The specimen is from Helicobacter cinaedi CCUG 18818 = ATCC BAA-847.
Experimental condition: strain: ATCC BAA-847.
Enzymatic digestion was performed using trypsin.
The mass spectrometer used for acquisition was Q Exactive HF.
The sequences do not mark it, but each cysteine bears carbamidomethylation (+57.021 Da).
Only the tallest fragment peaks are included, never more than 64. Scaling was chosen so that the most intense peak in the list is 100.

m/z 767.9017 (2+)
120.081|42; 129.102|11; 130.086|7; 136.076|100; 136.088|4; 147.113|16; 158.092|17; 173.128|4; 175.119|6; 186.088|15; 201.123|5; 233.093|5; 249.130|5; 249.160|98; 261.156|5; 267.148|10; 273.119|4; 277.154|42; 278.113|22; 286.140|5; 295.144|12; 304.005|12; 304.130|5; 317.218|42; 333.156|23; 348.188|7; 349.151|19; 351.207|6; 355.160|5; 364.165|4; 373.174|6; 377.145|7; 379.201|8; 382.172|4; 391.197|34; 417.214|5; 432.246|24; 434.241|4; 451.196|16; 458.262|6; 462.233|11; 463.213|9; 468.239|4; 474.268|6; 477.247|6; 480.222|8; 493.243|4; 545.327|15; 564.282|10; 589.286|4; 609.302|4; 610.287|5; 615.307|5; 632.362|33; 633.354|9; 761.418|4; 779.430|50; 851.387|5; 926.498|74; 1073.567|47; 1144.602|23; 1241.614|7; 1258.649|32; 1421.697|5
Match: LYNAFFFSLDGIK (0.99)
Modified residues: none
Molecular formula: C76H107N15O19
Theoretical neutral mass: 1533.7868 Da
Precursor mass error: +1.4 ppm
Bonds covered: 11 of 12
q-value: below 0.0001
From protein: Diacylglycerol kinase (dgkA, A0AAI8QGL5)
Position in protein: 19-31
Measured neutral mass: 1533.789 Da
Interpreted peaks:
136.076  immonium Y
249.160  a2
926.498  y8
779.430  y7
1073.567  y9
317.218  y3
120.081  immonium F
277.154  b2
391.197  b3
632.362  y6
1258.649  y11
432.246  y4
333.156  internal-NAF
1144.602  y10
278.113  internal-YN
349.151  internal-YNA
158.092  internal-NA-CO
147.113  y1
186.088  internal-NA
545.327  y5
295.144  internal-FF
129.102  y1-H2O
462.233  b4
267.148  internal-FF-CO
480.222  internal-NAFF
130.086  y1-NH3
1241.614  y11-NH3
373.174  internal-SLDG
286.140  internal-LDG
201.123  internal-SL
1421.697  y12
173.128  internal-SL-CO
761.418  y7-H2O
434.241  a4
609.302  b5